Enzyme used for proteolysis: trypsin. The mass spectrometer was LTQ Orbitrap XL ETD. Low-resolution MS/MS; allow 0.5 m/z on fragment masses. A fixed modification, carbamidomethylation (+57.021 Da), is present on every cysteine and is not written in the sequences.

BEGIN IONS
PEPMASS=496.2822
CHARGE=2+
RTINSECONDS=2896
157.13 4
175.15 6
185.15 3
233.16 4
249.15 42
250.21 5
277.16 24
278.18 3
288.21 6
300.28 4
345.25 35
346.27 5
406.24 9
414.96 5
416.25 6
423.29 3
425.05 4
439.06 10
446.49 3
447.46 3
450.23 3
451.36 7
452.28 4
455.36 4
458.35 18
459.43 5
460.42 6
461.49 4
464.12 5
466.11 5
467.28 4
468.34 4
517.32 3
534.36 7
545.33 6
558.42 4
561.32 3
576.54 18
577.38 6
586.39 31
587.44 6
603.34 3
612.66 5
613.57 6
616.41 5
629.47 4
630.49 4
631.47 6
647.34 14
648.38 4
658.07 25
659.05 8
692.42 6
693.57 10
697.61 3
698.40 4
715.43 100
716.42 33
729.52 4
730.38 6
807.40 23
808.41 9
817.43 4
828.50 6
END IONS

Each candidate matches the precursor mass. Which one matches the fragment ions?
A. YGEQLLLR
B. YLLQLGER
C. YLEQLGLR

Candidate C: YLEQLGLR. b and y ions matched: 5 for A, 7 for B and 13 for C.

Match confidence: very strong, 99%
Peaks accounted for: 157.13 = y1-H2O, 175.15 = y1, 249.15 = a2, 277.16 = b2, 288.21 = y2, 345.25 = y3, 406.24 = b3, 458.35 = y4, 459.43 = y4 M+1, 517.32 = b4-NH3, 534.36 = b4, 586.39 = y5, 587.44 = y5 M+1, 647.34 = b5, 648.38 = b5 M+1, 698.40 = y6-NH3, 715.43 = y6, 716.42 = y6 M+1, 817.43 = b7, 828.50 = y7